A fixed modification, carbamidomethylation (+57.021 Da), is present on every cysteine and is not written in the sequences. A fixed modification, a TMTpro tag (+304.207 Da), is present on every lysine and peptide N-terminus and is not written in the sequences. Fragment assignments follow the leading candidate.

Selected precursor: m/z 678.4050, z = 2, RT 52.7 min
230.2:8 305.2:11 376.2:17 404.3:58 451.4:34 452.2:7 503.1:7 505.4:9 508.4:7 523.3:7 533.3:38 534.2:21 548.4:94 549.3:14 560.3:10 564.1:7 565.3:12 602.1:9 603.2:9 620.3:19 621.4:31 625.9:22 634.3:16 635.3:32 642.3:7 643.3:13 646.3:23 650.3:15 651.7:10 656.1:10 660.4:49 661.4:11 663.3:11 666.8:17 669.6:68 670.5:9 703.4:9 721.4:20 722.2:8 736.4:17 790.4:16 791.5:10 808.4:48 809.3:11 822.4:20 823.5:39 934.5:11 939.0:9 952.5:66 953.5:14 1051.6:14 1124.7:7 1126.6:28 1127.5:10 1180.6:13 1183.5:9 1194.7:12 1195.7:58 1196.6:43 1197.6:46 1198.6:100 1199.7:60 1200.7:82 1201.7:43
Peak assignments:
| m/z | ion |
|---|---|
| 451.4 | y1 +K |
| 548.4 | y2 +P |
| 635.3 | y3 +S |
| 736.4 | y4 +T |
| 823.5 | y5 +S |
| 952.5 | y6 +E |
| 404.3 | b1 +V |
| 533.3 | b2 +E |
| 620.3 | b3 +S |
| 721.4 | b4 +T |
| 808.4 | b5 +S |
| 934.5 | y6-H2O |
| 703.4 | b4-H2O |
| 790.4 | b5-H2O |
| 376.2 | a1 |
| 505.4 | a2 |
| 669.6 | precursor-H2O++ |
| 452.2 | y1 13C |
| 549.3 | y2 13C |
| 791.5 | b5-H2O 13C |
| 809.3 | b5 13C |
| 953.5 | y6 13C |
Sequence: VESTSPK (confidence 99%)
Modifications: only the fixed ones
Elemental formula: C47[13C]14H104N10[15N]4O19
Precursor mass error: +0.1 ppm
Bond coverage: 6 of 6
Protein match: Lysine-specific demethylase 5C (KDM5C, P41229)
Residues: 283-289
Species: Homo sapiens
Precursor neutral mass: 1354.795 Da
Order taken from the database: none

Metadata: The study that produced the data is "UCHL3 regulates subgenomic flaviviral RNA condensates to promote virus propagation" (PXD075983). The sample analysed here came from Homo sapiens. Biotin-labelled proteins captured on streptavidin magnetic beads, eluted by boiling, digested, TMT labelled, peptides fractionated; LC-MS/MS on Q Exactive Orbitrap. Digestion of the proteins employed trypsin. Instrument used: Q Exactive HF. Fragmentation used: CID. Fragment masses are of low resolution, good to about 0.5 m/z.